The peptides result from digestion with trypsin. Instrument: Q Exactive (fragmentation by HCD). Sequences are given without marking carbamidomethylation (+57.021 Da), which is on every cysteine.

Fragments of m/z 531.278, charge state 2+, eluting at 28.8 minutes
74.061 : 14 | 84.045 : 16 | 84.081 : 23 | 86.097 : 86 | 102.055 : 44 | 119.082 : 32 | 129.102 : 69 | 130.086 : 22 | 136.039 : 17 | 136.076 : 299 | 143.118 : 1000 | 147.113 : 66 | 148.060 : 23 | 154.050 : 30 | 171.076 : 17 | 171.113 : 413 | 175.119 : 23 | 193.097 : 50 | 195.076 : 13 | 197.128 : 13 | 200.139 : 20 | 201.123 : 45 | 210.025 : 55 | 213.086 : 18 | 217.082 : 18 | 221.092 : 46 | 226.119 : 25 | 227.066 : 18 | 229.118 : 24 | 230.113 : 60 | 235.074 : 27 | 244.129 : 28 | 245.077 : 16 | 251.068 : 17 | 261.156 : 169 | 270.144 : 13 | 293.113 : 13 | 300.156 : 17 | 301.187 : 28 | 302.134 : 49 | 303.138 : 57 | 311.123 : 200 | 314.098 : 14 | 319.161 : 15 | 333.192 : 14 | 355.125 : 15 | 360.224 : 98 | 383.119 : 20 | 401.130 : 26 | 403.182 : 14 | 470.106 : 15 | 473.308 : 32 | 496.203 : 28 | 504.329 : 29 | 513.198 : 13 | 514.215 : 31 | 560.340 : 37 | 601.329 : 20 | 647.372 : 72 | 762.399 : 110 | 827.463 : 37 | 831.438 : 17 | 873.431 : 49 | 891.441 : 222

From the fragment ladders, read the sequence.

Neutral precursor mass: 1060.541 Da, from m/z 531.278 at charge 2+.

y series, C-terminal end first, starting from the mass of water plus a proton (19.018):
y1 147.113: +128.095 = K
y2 261.156: +114.043 = N
y3 360.224: +99.068 = V
y4 473.308: +113.084 = L/I
y5 560.340: +87.032 = S
y6 647.372: +87.032 = S
y7 762.399: +115.027 = D
y8 891.441: +129.042 = E
Step from the final y ion to the whole peptide (MH+): 170.11 = a gap that may be A + V, or G + L/I (this step gives no order)

The b-ion series, read from the N-terminus, with a start of 1.007 (one proton):
b2 171.113: +170.106 = a gap that may be A + V, or G + L/I (this step gives no order)
b3 300.156: +129.043 = E

Partial sequence: [gap 170.106]EDSSLVNK. L is written for L/I.

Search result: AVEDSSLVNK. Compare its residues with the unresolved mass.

170.106: AV, 170.106 by calculation
Peptide mass: 1060.540 Da (calculated).

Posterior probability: 0.99
Annotation: 84.05 Imm-E-H2O, 84.08 Imm-K-NH3, 86.10 Imm-L/I, 102.06 Imm-E, 129.10 y1-H2O, 130.09 y1-NH3, 143.12 a2, 147.11 y1, 171.11 b2, 201.12 internal SL, 217.08 internal ED-CO, 227.07 internal ED-H2O, 229.12 internal VE, 244.13 y2-NH3, 245.08 internal ED, 261.16 y2, 300.16 b3, 360.22 y3, 403.18 internal DSSL, 473.31 y4, 560.34 y5, 647.37 y6, 762.40 y7, 873.43 y8-H2O, 891.44 y8